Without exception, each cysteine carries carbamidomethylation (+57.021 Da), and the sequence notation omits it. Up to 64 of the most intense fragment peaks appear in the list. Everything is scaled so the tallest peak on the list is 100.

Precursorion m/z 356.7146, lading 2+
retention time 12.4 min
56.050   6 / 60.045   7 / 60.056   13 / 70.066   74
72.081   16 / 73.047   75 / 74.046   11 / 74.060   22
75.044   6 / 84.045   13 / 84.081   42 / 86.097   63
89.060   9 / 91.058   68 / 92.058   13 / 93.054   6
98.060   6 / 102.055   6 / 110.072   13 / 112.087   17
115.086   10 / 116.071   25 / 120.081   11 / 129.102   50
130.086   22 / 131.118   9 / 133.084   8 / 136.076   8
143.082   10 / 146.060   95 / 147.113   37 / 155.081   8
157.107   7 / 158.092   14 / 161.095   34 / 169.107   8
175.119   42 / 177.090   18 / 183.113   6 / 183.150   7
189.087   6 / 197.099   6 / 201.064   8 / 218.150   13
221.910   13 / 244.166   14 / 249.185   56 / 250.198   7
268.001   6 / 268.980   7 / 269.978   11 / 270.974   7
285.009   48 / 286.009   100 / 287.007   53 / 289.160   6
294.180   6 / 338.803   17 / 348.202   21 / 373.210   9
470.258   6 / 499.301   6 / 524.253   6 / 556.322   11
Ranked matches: {"RGPLGGR": "98%"}
Elemental formula: C29H53N13O8; Monoisotopic mass: 711.4140 Da; Mass error: +0.9 ppm; Intensity explained: 19%; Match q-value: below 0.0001; Order not fixed by the main ion series: P3-L4
Labelled peaks: 70.07 is immonium P, 86.10 is immonium L/I, 175.12 is y1, 348.20 is precursor-17(2+), 112.09 is immonium R-17, 158.09 is y1-17, 556.32 is y6, 157.11 is y1-18, 499.30 is y5, 289.16 is y3

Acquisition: The sample derives from Mus musculus. Experimental condition: strain: C57BL/6J; material: retina; extract: global proteome (no glycan enrichment). The proteins underwent trypsin digestion. Instrument: LTQ Orbitrap Velos (fragmentation by HCD).